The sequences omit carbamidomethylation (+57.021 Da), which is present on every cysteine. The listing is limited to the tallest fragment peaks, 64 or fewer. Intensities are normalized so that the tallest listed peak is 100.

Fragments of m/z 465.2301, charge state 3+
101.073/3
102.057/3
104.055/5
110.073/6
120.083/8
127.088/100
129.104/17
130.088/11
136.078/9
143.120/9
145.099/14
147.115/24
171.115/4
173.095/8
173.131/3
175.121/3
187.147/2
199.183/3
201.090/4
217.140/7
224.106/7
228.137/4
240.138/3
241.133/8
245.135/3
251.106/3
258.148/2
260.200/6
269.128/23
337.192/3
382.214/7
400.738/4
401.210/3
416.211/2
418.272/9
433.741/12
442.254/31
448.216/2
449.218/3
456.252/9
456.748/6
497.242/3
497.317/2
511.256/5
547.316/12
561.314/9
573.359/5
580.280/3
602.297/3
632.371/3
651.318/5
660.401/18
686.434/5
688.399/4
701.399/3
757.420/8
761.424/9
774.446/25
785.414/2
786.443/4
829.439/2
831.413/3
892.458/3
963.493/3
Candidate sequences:
1. TAEEAMEDELKK: 90%
Formula: C57H96N14O24S | Monoisotopic mass: 1392.6443 Da | Precursor error: +17.3 ppm | Intensity explained: 18% | Bond coverage: 5 of 11 | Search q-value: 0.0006 | Neutral mass: 1392.668 Da
Peak assignments: 102.06: imm E | 104.06: imm M | 129.10: y1-H2O | 130.09: y1-NH3 | 145.10: a2 | 147.12: y1 | 173.10: b2 | 602.30: y10-H2O++ | 632.37: y5 | 892.46: y7 | 963.49: y8

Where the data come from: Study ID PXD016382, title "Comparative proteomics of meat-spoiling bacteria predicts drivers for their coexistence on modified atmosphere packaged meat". Sample details: material: bacterial cells; medium: meat simulation medium; time: exponential growth phase. Peptides were generated by digestion with trypsin. The mass spectrometer used was Q Exactive HF-X, with HCD as the fragmentation method.